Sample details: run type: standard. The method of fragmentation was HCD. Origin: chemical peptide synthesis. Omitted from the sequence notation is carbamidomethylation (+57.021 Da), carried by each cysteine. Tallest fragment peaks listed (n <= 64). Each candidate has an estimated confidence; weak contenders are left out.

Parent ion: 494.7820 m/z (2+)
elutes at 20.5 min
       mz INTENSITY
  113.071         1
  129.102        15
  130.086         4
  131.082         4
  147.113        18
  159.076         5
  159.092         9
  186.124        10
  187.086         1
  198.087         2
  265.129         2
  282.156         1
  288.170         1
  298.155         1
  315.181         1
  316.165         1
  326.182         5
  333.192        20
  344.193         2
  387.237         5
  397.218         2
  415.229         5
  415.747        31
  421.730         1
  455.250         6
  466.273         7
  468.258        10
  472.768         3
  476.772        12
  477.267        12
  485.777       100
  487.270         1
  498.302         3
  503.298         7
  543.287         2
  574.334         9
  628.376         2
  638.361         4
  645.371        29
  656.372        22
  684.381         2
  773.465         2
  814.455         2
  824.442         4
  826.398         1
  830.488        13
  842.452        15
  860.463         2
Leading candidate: GTGKAAGIWK (99%)
Modified residues: none
Molecular formula: C45H73N13O12
Theoretical neutral mass: 987.5502 Da
Mass error: -0.7 ppm
Measured neutral mass: 987.549 Da
Residues the ladder does not order: none
Labelled peaks: 147.113 [y1]; 333.192 [y2]; 503.298 [y4]; 574.334 [y5]; 645.371 [y6]; 773.465 [y7]; 387.237 [y7 2+]; 830.488 [y8]; 415.747 [y8 2+]; 466.273 [y9 2+]; 159.076 [b2]; 344.193 [b4]; 415.229 [b5]; 543.287 [b7]; 656.372 [b8]; 842.452 [b9]; 421.730 [b9 2+]; 129.102 [y1-H2O]; 130.086 [y1-NH3]; 315.181 [y2-H2O]; 316.165 [y2-NH3]; 198.087 [b3-H2O]; 326.182 [b4-H2O]; 397.218 [b5-H2O]; 468.258 [b6-H2O]; 638.361 [b8-H2O]; 824.442 [b9-H2O]; 131.082 [a2]; 628.376 [a8]; 814.455 [a9]; 485.777 [precursor-H2O 2+]; 186.124 [int(GK)]; 159.092 [immonium W]